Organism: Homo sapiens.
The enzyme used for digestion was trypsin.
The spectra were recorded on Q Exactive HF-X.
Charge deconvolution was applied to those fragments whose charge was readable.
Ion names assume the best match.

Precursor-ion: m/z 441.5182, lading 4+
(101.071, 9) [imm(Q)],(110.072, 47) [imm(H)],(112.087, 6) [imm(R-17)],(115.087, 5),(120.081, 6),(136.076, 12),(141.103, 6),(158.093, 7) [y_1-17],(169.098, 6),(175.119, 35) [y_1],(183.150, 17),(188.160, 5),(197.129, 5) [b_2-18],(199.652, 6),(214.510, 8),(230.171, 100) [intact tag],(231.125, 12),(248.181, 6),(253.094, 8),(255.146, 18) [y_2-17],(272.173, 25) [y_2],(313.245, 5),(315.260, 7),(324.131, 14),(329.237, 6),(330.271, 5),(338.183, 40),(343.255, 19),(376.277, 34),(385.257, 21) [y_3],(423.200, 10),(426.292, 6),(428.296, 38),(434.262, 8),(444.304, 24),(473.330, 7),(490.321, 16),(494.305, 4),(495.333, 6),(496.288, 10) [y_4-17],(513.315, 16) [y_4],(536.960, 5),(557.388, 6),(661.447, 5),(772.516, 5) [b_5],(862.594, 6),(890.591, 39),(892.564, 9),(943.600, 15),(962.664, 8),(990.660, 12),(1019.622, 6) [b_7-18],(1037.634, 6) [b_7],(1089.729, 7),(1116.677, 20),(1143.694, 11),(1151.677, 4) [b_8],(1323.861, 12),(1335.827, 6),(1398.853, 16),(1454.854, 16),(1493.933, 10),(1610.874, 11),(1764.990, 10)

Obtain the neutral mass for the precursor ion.
M = (m/z − 1.00728) × 4 = 1762.044 Da.

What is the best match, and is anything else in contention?
ITLSK[TMT6plex]HQNVQLPR, firm, 99%